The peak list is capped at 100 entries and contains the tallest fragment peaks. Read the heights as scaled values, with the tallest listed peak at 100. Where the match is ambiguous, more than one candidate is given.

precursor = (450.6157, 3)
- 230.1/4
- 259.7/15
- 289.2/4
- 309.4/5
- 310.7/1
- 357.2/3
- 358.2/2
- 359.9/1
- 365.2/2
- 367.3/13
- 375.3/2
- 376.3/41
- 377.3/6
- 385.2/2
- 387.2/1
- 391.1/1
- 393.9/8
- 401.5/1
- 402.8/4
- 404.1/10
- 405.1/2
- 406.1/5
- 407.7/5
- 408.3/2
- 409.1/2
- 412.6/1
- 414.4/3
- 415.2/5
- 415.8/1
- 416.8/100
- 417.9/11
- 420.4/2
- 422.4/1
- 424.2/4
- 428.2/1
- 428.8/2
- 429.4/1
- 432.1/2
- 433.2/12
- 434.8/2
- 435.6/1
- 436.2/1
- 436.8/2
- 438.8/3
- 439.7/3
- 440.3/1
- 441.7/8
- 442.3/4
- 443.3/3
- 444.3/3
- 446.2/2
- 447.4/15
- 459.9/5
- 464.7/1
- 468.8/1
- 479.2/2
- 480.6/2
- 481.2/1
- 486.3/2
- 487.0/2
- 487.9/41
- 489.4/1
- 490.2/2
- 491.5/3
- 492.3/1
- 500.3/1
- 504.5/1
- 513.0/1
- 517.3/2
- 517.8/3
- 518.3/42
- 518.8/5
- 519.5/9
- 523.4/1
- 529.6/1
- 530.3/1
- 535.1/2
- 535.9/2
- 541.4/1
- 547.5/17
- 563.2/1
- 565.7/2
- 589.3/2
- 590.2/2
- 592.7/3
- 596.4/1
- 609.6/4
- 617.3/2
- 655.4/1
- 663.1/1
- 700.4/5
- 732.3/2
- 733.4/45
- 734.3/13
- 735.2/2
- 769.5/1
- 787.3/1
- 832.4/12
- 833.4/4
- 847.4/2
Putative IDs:
#1 [TMT6plex]-FLDQVAAK[TMT6plex] 0.99
Monoisotopic mass: 1348.8120 Da
Mass error: +9.8 ppm
Share of listed intensity explained: 52%
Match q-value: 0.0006
Source protein: Lysine--tRNA ligase (lysS, Q8XD57)
Taxon: Escherichia coli
Neutral mass: 1348.825 Da
Stretches of unproven order: F1-L2, D3-Q4
Annotated peaks: {"y3 2+": 259.7, "y4 2+": 309.4, "b4 2+": 367.3, "y1": 376.3, "b5 2+": 416.8, "y2": 447.4, "b2": 490.2, "y3": 518.3, "y4": 617.3, "b4": 733.4, "b4 isotope": 734.3, "b5": 832.4, "b5 isotope": 833.4}

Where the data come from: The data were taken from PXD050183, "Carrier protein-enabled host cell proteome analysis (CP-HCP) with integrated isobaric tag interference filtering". Origin (species): Escherichia coli. The sample: strain: DH5-alpha; material: cell lysate digest; medium: LB broth. Proteolytic enzyme: trypsin. Spectra from Orbitrap Fusion, fragmentation method CID. Fragments were measured at unit resolution, so match them within 0.5 m/z.